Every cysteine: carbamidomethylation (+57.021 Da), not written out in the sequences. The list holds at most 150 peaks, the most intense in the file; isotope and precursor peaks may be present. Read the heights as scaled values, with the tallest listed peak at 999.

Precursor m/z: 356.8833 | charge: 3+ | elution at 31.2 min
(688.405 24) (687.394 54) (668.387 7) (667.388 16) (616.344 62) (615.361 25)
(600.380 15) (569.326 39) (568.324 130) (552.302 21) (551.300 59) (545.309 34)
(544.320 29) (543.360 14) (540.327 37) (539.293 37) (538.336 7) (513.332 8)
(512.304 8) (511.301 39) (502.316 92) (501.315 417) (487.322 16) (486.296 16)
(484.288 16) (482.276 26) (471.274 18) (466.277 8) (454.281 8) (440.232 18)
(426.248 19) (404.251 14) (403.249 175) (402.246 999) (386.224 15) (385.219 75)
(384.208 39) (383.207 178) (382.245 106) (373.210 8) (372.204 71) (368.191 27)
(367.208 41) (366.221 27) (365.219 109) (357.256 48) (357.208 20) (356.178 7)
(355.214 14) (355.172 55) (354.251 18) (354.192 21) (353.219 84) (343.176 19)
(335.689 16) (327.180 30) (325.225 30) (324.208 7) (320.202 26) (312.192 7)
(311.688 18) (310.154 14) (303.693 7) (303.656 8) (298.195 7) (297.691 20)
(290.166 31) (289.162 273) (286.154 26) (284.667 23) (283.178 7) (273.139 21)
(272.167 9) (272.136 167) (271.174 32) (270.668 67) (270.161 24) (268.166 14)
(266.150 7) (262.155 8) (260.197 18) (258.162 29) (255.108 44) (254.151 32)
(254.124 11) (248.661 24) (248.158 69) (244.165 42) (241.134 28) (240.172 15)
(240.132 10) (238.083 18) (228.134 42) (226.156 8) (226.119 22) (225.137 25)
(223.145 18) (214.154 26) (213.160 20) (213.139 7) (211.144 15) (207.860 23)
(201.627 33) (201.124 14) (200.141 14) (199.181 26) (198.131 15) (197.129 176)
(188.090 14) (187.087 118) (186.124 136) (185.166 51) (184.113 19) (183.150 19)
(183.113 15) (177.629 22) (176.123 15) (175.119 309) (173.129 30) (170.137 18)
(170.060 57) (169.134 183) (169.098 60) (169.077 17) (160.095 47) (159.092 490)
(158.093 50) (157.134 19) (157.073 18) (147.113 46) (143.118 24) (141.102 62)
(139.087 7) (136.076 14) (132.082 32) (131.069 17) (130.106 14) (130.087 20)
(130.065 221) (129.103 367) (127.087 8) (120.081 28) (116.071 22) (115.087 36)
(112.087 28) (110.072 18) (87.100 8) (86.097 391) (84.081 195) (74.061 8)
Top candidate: GKPVWVLNR (prob. 98%)
Mass error: +3.8 ppm
Cleavages seen: 7 of 8
Observed mass: 1067.628 Da
Residues whose order the peaks leave open: G1-K2
Annotation: 84.081: imm K-NH3 | 86.097: imm L/I | 87.100: imm L/I+i | 112.087: imm R-NH3 | 158.093: y1-NH3 | 159.092: imm W | 160.095: imm W+i | 169.098: b2-NH3 | 169.134: internal PV-CO | 170.137: internal PV-CO+i | 175.119: y1 | 176.123: y1+i | 183.113: b4-NH3^2 | 185.166: internal VL-CO | 186.124: b2 | 197.129: internal PV | 198.131: internal PV+i | 200.141: internal LN-CO | 201.627: y3^2 | 213.160: internal VL | 226.156: internal KP | 228.134: internal LN | 258.162: internal VW-CO | 266.150: b3-NH3 | 272.136: y2-NH3 | 273.139: y2-NH3+i | 283.178: b3 | 284.667: b5^2 | 286.154: internal VW | 289.162: y2 | 290.166: y2+i | 325.225: internal KPV | 335.689: y5-NH3^2 | 354.251: a4 | 365.219: b4-NH3 | 366.221: b4-NH3+i | 382.245: b4 | 383.207: internal PVW | 384.208: internal PVW+i | 385.219: y3-NH3 | 386.224: y3-NH3+i | 402.246: y3 | 403.249: y3+i | 404.251: y3+2i | 482.276: internal PVWV | 484.288: y4-NH3 | 501.315: y4 | 502.316: y4+i | 511.301: internal KPVW | 512.304: internal KPVW+i | 540.327: a5 | 551.300: b5-NH3 | 552.302: b5-NH3+i | 568.324: b5 | 569.326: b5+i | 667.388: b6 | 668.387: b6+i | 687.394: y5

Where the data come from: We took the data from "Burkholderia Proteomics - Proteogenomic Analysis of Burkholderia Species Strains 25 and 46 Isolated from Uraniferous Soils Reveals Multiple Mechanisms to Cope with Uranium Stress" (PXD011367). Organism: Burkholderia sp. H5.7(2011). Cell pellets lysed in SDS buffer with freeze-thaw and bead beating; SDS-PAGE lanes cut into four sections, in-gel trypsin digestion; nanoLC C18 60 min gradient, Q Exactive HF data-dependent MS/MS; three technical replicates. Recorded for this sample: strain: SRS-46; genome: SAMN08567954; material: cells; treatment: uranyl nitrate; dose: 1000 µM uranium; time: 1 day; medium: 4 M medium with 0.04% yeast extract. The protein sample was treated with trypsin for digestion.